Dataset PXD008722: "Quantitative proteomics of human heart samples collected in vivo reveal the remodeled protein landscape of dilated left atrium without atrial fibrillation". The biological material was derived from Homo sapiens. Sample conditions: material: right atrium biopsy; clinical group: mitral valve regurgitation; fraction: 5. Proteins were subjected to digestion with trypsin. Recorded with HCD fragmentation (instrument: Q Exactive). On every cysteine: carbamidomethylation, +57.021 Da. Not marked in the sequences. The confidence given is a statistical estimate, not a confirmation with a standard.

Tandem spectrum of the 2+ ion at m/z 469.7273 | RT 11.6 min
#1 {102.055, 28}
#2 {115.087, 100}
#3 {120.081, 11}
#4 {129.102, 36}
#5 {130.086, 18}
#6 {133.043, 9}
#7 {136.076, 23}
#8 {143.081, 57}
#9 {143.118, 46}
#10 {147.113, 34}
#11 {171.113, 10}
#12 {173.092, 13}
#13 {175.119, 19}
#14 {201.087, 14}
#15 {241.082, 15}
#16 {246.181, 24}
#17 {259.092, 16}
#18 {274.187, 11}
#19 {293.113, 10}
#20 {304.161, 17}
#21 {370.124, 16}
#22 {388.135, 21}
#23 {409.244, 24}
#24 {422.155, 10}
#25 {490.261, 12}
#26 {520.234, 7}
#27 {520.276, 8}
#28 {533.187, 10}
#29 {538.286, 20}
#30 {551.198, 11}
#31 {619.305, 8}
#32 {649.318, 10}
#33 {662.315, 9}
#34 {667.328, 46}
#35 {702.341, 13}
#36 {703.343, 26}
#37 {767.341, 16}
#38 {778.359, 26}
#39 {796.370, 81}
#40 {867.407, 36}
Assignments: 102.055 is imm E, 115.087 is a2, 129.102 is y1-H2O, 130.086 is y1-NH3, 136.076 is imm Y, 143.081 is b2, 147.113 is y1, 173.092 is int AQ[Deamidated]-CO, 201.087 is int AQ[Deamidated], 241.082 is int Q[Deamidated]E-H2O, 246.181 is y2, 259.092 is int Q[Deamidated]E, 293.113 is int EY, 370.124 is int Q[Deamidated]EE-H2O, 388.135 is int Q[Deamidated]EE, 409.244 is y3, 422.155 is int EEY, 520.276 is y4-H2O, 538.286 is y4, 551.198 is int Q[Deamidated]EEY, 649.318 is y5-H2O, 667.328 is y5, 778.359 is y6-H2O, 796.370 is y6, 867.407 is y7
Potential peptides:
1) AAQ[Deamidated]EEYVK (prob. 0.99)
Chemical formula: C41H63N9O16; Theoretical neutral mass: 937.4393 Da; Explained intensity: 76%; Bonds covered: 7 of 7; Protein match: Fructose-bisphosphate aldolase A (ALDOA, P04075); Position in protein: 323-330; Order taken from the database: none